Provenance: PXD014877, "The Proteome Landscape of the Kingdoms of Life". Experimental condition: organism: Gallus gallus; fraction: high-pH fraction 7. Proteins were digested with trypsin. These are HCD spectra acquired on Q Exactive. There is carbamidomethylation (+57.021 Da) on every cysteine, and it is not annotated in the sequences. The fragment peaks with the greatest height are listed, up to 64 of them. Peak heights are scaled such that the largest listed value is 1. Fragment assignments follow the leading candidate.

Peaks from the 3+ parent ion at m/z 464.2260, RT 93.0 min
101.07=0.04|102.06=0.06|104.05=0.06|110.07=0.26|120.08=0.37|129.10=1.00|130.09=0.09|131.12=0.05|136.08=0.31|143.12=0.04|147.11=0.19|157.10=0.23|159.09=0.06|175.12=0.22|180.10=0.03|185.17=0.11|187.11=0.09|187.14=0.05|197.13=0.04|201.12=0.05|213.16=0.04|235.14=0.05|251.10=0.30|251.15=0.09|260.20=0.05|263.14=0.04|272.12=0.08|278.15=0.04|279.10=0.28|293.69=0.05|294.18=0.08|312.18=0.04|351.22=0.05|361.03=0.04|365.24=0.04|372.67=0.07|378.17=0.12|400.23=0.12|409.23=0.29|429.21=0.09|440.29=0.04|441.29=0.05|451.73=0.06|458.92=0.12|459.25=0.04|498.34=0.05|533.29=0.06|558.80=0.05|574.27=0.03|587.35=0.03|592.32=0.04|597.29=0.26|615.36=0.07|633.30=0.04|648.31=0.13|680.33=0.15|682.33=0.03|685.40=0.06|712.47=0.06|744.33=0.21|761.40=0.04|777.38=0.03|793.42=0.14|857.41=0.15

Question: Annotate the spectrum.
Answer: y1 +R at 175.12, y2 +H at 312.18, y3 +P at 409.23, y5 +GM at 597.29, y6 +M[+15.9949] at 744.33, y6 2+ at 372.67, y7 +I at 857.41, y7 2+ at 429.21, b2 +GV at 157.10, b3 +D at 272.12, y6-CH4SO at 680.33, y7-CH4SO at 793.42, a2 at 129.10, int(VI-CO) at 185.17, int(VI) at 213.16, int(YV-CO) at 235.14, int(DY-CO) at 251.10, int(YV) at 263.14, int(DY) at 279.10, int(VDY) at 378.17, Imm-M at 104.05, Imm-H at 110.07, Imm-Y at 136.08

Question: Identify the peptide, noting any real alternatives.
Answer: {"GVDYVIM[+15.9949]GMPHR": "very high"}

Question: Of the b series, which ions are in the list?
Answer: b2 and b3.

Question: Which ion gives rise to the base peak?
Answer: For m/z 129.10, the assignment is a2: the first 2 residues (GV), charge 1+, minus CO.